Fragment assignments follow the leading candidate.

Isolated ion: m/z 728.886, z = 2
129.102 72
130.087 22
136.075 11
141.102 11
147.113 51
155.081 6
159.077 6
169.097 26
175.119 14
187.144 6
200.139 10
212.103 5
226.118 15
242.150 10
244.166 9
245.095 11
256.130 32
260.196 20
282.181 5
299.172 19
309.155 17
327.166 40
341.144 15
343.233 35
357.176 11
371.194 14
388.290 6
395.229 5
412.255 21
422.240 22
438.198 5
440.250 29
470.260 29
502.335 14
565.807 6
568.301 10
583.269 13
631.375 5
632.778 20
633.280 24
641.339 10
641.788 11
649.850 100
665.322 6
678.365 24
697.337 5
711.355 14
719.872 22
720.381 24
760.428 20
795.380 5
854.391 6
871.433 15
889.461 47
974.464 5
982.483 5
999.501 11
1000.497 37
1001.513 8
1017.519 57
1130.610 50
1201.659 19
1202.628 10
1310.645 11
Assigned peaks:
ion	m/z
y1-H2O	129.102
y1-NH3	130.087
internal PA-CO	141.102
y1	147.113
internal GP	155.081
b2	159.077
internal PA	169.097
internal GPA	226.118
internal LQ	242.150
b3	256.130
y2	260.196
internal PAL	282.181
a4	299.172
b4-H2O	309.155
b4	327.166
internal LQE	371.194
y3	388.290
a5	412.255
b5-H2O	422.240
b5	440.250
y4	502.335
y9²⁺	565.807
b6	568.301
y5	631.375
y11-NH3²⁺	641.339
y11²⁺	649.850
y12²⁺	678.365
p-H2O²⁺	719.872
p-NH3²⁺	720.381
y6	760.428
y7	889.461
y8-H2O	999.501
y8-NH3	1000.497
y8	1017.519
y9	1130.610
b12	1310.645
Putative IDs:
1. TGPALQEEENKIK (prob. 99%)
Modified residues: none; Elemental formula: C62H105N17O23; Calculated monoisotopic mass: 1455.7569 Da; Matched intensity: 73%; Bond coverage: 12 of 12; Species: Stylophora pistillata; Precursor neutral mass: 1455.757 Da

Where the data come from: The sample comes from Stylophora pistillata. The sample: material: whole body tissue; treatment: seawater pCO2 ~940 ppm; time: 62 days; medium: seawater at 28 C; method: Q Exactive HF, label-free. Digest: trypsin. The peptide ions were fragmented by HCD.